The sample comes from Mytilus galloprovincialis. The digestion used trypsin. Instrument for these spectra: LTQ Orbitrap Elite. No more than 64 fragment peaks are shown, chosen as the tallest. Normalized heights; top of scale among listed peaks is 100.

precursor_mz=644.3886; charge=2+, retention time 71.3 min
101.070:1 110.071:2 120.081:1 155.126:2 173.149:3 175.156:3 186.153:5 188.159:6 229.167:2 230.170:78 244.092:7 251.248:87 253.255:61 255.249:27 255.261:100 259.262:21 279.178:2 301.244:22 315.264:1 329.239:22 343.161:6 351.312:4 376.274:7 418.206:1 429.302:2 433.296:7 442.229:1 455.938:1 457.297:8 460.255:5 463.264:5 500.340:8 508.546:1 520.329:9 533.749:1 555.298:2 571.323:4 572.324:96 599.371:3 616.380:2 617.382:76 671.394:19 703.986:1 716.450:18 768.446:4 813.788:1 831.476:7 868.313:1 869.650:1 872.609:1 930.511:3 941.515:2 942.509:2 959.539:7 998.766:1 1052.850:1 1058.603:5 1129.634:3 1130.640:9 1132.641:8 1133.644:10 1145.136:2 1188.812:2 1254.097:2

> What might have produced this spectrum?
[TMT6plex]-VQDVPSGK[TMT6plex] (confidence 0.99)

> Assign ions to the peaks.
101.070: Imm-Q | 230.170: tag ion | 301.244: a1 | 329.239: b1 | 343.161: int. QDV | 376.274: y1 | 429.302: a2 | 433.296: y2 | 457.297: b2 | 520.329: y3 | 555.298: b3-NH3 | 572.324: b3 | 599.371: y4-H2O | 617.382: y4 | 671.394: b4 | 716.450: y5 | 768.446: b5 | 831.476: y6 | 942.509: y7-NH3 | 959.539: y7

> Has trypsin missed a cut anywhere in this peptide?
No missed sites.

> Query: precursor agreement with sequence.
Calculation gives m/z 644.3873, hence an error of +2.1 ppm.

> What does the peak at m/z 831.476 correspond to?
m/z 831.476: y6, the last 6 residues (DVPSGK), charge 1+.